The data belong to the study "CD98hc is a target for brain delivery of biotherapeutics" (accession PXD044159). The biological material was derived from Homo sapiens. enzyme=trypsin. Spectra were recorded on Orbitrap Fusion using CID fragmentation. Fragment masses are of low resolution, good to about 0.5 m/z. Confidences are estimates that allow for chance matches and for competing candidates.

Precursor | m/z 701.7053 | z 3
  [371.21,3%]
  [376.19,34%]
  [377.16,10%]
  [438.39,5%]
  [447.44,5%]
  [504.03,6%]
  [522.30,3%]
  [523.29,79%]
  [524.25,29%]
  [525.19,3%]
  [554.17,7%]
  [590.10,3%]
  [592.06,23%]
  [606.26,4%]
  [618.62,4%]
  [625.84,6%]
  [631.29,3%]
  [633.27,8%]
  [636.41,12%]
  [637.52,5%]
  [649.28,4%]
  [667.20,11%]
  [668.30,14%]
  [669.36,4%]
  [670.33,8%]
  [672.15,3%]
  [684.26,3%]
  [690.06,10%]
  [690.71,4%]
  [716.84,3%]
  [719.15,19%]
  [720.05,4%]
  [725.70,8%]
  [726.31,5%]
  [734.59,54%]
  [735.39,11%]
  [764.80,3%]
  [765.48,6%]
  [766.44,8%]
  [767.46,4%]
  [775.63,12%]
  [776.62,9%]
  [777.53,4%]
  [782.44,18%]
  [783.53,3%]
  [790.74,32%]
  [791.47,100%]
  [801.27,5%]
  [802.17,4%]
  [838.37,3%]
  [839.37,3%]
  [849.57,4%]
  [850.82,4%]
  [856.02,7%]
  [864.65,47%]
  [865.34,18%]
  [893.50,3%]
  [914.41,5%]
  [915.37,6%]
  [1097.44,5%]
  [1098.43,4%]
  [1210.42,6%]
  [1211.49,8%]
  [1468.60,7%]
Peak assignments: {"376.19": "y1", "523.29": "y2", "636.41": "y3", "765.48": "y4", "893.50": "y5", "590.10": "y8(2+)", "633.27": "y9(2+)", "690.06": "y10(2+)", "719.15": "y11(2+)", "775.63": "y12(2+)", "554.17": "b5", "667.20": "b6", "838.37": "b8", "1097.44": "b11", "1210.42": "b12", "734.59": "b14(2+)", "790.74": "b15(2+)", "864.65": "b16(2+)", "766.44": "y12-18(2+)", "649.28": "b6-18", "725.70": "b14-18(2+) or b14-17(2+)", "377.16": "y1 13C", "524.25": "y2 13C", "637.52": "y3 13C", "1098.43": "b11 13C"}
ID: MSSTFIGNSTAIQELFK(tmt)
Certainty: confident, 99%
Monoisotopic mass: 2102.0921 Da | Intensity explained: 56% | Backbone bonds with an ion: 11 of 16 | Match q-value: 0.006 | Stretches of unproven order: M1-F5, T10-A11